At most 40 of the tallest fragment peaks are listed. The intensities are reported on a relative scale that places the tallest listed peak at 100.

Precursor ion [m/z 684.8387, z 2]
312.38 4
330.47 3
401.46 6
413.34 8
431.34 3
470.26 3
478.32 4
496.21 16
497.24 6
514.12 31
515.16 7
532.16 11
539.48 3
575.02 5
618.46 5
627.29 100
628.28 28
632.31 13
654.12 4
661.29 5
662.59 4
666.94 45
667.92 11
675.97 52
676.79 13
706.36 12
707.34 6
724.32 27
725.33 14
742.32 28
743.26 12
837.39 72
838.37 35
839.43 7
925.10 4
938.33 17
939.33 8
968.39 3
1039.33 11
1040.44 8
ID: GGSGATTPIPEERP
Confidence in the match: firm
Lower-ranked matches: none close
Modifications: none | Elemental formula: C57H93N17O22 | Precursor error: -3.8 ppm | Bonds covered: 4 of 13 | Order taken from the database: G1-T6, P8-I9, P10-E11, E12-P14
Fragment ions: b7-18 (514.12), b7-18 13C (515.16), b7 (532.16), y5 (627.29), y5 13C (628.28), p-18(2+) (675.97), b9-18 (724.32), b9-18 13C (725.33), b9 (742.32), b9 13C (743.26), y7 (837.39), y7 13C (838.37), y8 (938.33), y8 13C (939.33), b11 (968.39)

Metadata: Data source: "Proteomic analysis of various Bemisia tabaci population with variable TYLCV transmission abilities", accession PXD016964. The biological material was derived from Bemisia tabaci. The sample: material: whole adult insects; medium: cotton seedlings. The digest was prepared with trypsin. Source instrument: LTQ Orbitrap Velos. Fragment m/z values are accurate only to about 0.5.